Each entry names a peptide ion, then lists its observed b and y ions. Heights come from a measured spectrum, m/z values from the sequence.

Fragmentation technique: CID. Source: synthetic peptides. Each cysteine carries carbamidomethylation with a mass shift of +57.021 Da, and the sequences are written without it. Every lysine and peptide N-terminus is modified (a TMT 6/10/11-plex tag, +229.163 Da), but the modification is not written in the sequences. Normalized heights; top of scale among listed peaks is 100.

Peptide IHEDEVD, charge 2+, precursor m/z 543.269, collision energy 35
- 233.113 3 y2
- 343.254 1 b1
- 362.695 15 b4²⁺
- 427.216 98 b5²⁺
- 477.183 100 y4
- 480.313 4 b2
- 609.356 3 b3
- 724.383 4 b4
- 853.425 10 b5

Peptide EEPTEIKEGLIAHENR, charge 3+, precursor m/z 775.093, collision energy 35
- 289.162 15 y2
- 359.213 23 b1
- 418.204 5 y3
- 455.249 2 y8²⁺
- 488.255 28 b2
- 519.770 3 y9²⁺
- 555.263 13 y4
- 585.308 3 b3
- 626.300 17 y5
- 643.374 22 b7²⁺
- 686.356 13 b4
- 698.399 25 y10²⁺
- 707.895 38 b8²⁺
- 736.406 13 b9²⁺
- 739.385 32 y6
- 754.941 100 y11²⁺
- 792.948 20 b10²⁺
- 815.398 23 b5
- 819.462 2 y12²⁺
- 849.490 37 b11²⁺
- 852.469 3 y7
- 885.008 47 b12²⁺
- 909.490 28 y8
- 918.512 55 y14²⁺
- 928.482 10 b6
- 953.538 23 b13²⁺
- 983.034 17 y15²⁺
- 1018.059 60 b14²⁺
- 1038.533 22 y9
- 1075.081 43 b15²⁺
- 1395.791 8 y10

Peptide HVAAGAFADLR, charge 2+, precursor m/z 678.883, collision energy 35
- 288.203 74 y2
- 333.200 3 b5²⁺
- 367.229 16 b1
- 442.253 1 b7²⁺
- 466.298 17 b2
- 474.267 2 y4
- 477.772 1 b8²⁺
- 535.285 10 b9²⁺
- 537.335 10 b3
- 591.827 1 b10²⁺
- 608.372 9 b4
- 621.336 5 y5
- 692.373 1 y6
- 736.430 7 b6
- 749.394 6 y7
- 820.431 8 y8
- 883.499 5 b7
- 891.468 22 y9
- 954.536 4 b8
- 990.537 19 y10
- 1069.563 100 b9
- 1182.647 3 b10

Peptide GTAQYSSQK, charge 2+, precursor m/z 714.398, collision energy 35
- 287.192 10 b1
- 376.276 38 y1
- 388.239 21 b2
- 421.234 6 y5²⁺
- 459.276 31 b3
- 504.334 17 y2
- 520.782 4 y7²⁺
- 587.335 52 b4
- 591.366 44 y3
- 678.398 100 y4
- 750.398 42 b5
- 837.430 27 b6
- 841.462 77 y5
- 924.462 6 b7
- 969.520 38 y6
- 1040.557 35 y7
- 1052.521 35 b8
- 1141.605 21 y8

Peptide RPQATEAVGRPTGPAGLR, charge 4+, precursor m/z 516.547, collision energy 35
- 175.119 7 y1
- 193.639 2 b1²⁺
- 242.166 1 b2²⁺
- 257.161 2 y5²⁺
- 306.195 3 b3²⁺
- 327.858 10 y10³⁺
- 341.714 2 b4²⁺
- 345.224 4 y3
- 360.881 2 y11³⁺
- 384.722 6 y8²⁺
- 386.271 3 b1
- 392.237 3 b5²⁺
- 416.262 4 y4
- 432.584 100 b10³⁺
- 456.759 29 b6²⁺
- 462.772 1 y9²⁺
- 464.935 2 b11³⁺
- 483.324 9 b2
- 484.935 3 y15³⁺
- 491.283 17 y10²⁺
- 492.277 28 b7²⁺
- 498.618 3 b12³⁺
- 527.622 5 y16³⁺
- 540.817 18 y11²⁺
- 541.811 30 b8²⁺
- 549.976 5 b14³⁺
- 559.973 3 y17³⁺
- 570.336 33 y6
- 573.655 16 b15³⁺
- 576.336 48 y12²⁺
- 592.662 79 b16³⁺
- 611.383 1 b3
- 630.357 50 b17³⁺
- 640.857 32 y13²⁺
- 648.373 4 b10²⁺
- 671.383 5 y7
- 682.420 3 b4
- 691.381 22 y14²⁺
- 726.900 9 y15²⁺
- 768.436 51 y8
- 775.934 1 b13²⁺
- 790.929 1 y16²⁺
- 839.455 7 y17²⁺
- 888.489 26 b16²⁺
- 912.510 1 b6
- 983.547 3 b7

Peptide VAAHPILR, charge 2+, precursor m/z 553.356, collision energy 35
- 175.119 21 y1
- 288.203 7 y2
- 304.690 19 b4²⁺
- 318.203 2 y5²⁺
- 329.239 44 b1
- 353.722 16 y6²⁺
- 389.240 4 y7²⁺
- 400.276 32 b2
- 401.287 8 y3
- 409.758 60 b6²⁺
- 466.300 38 b7²⁺
- 471.313 51 b3
- 498.340 40 y4
- 608.372 82 b4
- 635.399 31 y5
- 705.424 8 b5
- 706.436 38 y6
- 777.473 100 y7
- 818.509 17 b6
- 931.593 45 b7

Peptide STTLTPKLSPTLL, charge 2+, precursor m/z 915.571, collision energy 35
- 317.202 4 b1
- 346.234 2 y3
- 418.250 8 b2
- 443.286 8 y4
- 519.298 12 b3
- 530.318 4 y5
- 549.360 4 y8²⁺
- 594.374 16 b7²⁺
- 599.884 7 y9²⁺
- 632.382 27 b4
- 643.403 4 y6
- 650.916 30 b8²⁺
- 656.426 23 y10²⁺
- 694.432 48 b9²⁺
- 706.950 11 y11²⁺
- 733.429 37 b5
- 742.958 21 b10²⁺
- 757.474 18 y12²⁺
- 793.482 60 b11²⁺
- 830.482 27 b6
- 850.024 100 b12²⁺
- 1000.660 10 y7
- 1097.713 51 y8
- 1187.740 9 b7
- 1198.761 25 y9
- 1300.824 10 b8
- 1311.845 6 y10
- 1387.856 11 b9
- 1412.893 5 y11
- 1513.940 5 y12
- 1585.957 1 b11

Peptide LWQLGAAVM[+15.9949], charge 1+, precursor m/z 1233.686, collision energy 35
- 529.334 5 b2
- 657.392 18 b3
- 770.476 22 b4
- 827.498 17 b5
- 891.439 3 y8
- 898.535 37 b6
- 969.572 71 b7
- 1068.640 100 b8

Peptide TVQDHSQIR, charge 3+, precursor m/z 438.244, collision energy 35
- 175.119 9 y1
- 288.203 7 y2
- 320.680 53 y5²⁺
- 331.218 7 b1
- 378.193 7 y6²⁺
- 405.719 32 b5²⁺
- 416.262 24 y3
- 430.286 17 b2
- 449.235 13 b6²⁺
- 491.757 3 y8²⁺
- 503.294 100 y4
- 513.264 22 b7²⁺
- 558.345 17 b3
- 569.806 12 b8²⁺
- 640.353 14 y5
- 673.372 66 b4
- 755.379 9 y6

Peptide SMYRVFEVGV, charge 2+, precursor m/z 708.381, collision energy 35
- 274.176 2 y3
- 317.202 4 b1
- 433.741 4 b5²⁺
- 448.243 6 b2
- 484.764 1 y8²⁺
- 507.276 9 b6²⁺
- 550.287 5 y5
- 571.797 70 b7²⁺
- 611.306 5 b3
- 621.331 50 b8²⁺
- 649.842 100 b9²⁺
- 767.407 3 b4
- 805.457 3 y7
- 866.476 1 b5
- 968.520 7 y8
- 1013.544 3 b6
- 1099.560 6 y9
- 1142.587 8 b7
- 1241.655 4 b8
- 1298.677 2 b9

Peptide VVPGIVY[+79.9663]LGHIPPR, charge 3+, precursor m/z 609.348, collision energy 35
- 175.119 2 y1
- 272.172 4 y2
- 310.187 6 y5²⁺
- 329.239 6 b1
- 338.698 5 y6²⁺
- 369.224 79 y3
- 395.240 7 y7²⁺
- 428.307 15 b2
- 482.309 18 y4
- 516.755 6 y8²⁺
- 525.360 3 b3
- 566.289 15 y9²⁺
- 582.381 31 b4
- 619.367 8 y5
- 651.342 2 y11²⁺
- 672.868 100 b10²⁺
- 676.389 30 y6
- 695.465 28 b5
- 699.868 7 y12²⁺
- 729.410 93 b11²⁺
- 749.403 3 y13²⁺
- 777.936 5 b12²⁺
- 789.473 11 y7
- 794.534 13 b6
- 826.462 2 b13²⁺
- 1032.503 8 y8
- 1037.563 8 b7
- 1131.571 2 y9
- 1150.647 4 b8
- 1207.669 7 b9

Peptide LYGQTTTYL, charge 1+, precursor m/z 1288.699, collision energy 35
- 506.318 45 b2
- 563.339 32 b3
- 691.398 77 b4
- 792.445 68 b5
- 893.493 65 b6
- 946.452 6 y8
- 994.541 100 b7
- 1157.604 39 b8